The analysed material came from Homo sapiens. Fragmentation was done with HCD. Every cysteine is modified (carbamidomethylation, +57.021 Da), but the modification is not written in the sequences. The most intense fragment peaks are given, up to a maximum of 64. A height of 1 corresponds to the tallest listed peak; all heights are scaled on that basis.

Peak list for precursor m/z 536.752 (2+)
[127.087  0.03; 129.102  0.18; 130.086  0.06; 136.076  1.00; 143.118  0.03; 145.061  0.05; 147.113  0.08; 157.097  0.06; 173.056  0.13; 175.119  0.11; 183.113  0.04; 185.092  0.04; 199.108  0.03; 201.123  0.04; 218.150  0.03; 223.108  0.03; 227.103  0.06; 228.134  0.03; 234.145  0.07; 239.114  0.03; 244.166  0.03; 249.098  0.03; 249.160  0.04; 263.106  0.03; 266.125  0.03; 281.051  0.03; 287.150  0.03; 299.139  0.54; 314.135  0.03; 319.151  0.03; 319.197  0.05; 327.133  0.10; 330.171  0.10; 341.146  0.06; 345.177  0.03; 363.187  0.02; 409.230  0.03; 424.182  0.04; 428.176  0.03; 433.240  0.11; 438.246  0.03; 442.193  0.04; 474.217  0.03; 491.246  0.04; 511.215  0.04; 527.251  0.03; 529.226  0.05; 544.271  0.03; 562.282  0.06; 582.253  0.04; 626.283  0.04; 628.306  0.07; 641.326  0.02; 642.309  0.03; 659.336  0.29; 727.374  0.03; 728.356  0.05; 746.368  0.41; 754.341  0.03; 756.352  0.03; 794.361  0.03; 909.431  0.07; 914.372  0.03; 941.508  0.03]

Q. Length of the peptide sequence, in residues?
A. Residue count: 9.

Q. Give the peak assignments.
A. 147.11 (y1 +K); 218.15 (y2 +A); 319.20 (y3 +T); 433.24 (y4 +N); 562.28 (y5 +E); 659.34 (y6 +P); 330.17 (y6++); 746.37 (y7 +S); 909.43 (y8 +Y); 327.13 (b2 +YY); 511.22 (b4 +SP); 129.10 (y1-H2O); 130.09 (y1-NH3); 201.12 (y2-NH3); 544.27 (y5-H2O); 641.33 (y6-H2O); 642.31 (y6-NH3); 728.36 (y7-H2O); 299.14 (a2); 157.10 (int(SP-CO)); 185.09 (int(SP)); 199.11 (int(PE-CO)); 227.10 (int(PE)); 314.14 (int(SPE)); 341.15 (int(PEN)); 428.18 (int(SPEN)); 442.19 (int(PENT)); 136.08 (immonium Y)

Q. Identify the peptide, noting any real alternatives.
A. YYSPENTAK
Match probability: 0.99
Other candidates: nothing close

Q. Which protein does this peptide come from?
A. Inositol polyphosphate 4-phosphatase type II (INPP4B, O15327), residues 401 to 409.

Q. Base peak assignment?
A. For m/z 136.076, the assignment is immonium Y: the immonium ion of tyrosine.

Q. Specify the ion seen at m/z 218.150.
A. m/z 218.150: y2, the last 2 residues (AK), charge 1+.

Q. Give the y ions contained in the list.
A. y1, y2, y3, y4, y5, y6, y7 and y8.